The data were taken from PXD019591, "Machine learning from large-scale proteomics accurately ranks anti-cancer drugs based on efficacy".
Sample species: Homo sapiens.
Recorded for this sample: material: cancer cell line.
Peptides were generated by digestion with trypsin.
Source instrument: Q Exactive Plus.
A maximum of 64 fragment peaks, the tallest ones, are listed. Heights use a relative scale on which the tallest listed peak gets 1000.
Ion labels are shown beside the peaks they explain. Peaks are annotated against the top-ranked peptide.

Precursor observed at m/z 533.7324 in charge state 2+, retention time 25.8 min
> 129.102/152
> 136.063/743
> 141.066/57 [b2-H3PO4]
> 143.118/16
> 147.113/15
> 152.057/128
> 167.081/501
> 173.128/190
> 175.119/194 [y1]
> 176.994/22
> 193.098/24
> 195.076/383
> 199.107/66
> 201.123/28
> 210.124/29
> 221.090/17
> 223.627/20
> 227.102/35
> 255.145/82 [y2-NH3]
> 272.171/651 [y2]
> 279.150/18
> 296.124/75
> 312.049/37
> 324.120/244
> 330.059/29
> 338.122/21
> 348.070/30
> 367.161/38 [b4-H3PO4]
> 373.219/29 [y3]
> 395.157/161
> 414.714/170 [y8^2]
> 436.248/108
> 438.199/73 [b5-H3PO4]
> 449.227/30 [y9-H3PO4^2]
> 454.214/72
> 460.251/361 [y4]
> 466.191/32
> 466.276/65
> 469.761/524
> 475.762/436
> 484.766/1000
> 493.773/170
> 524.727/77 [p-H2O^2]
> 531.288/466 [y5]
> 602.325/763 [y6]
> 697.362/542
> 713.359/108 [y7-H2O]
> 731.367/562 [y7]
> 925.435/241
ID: AS[+79.9663]PEAASTPR - almost certain, 99%
Calculated monoisotopic mass: 1065.4492 Da
Backbone bonds with an ion: 8 of 9
Observed mass: 1065.450 Da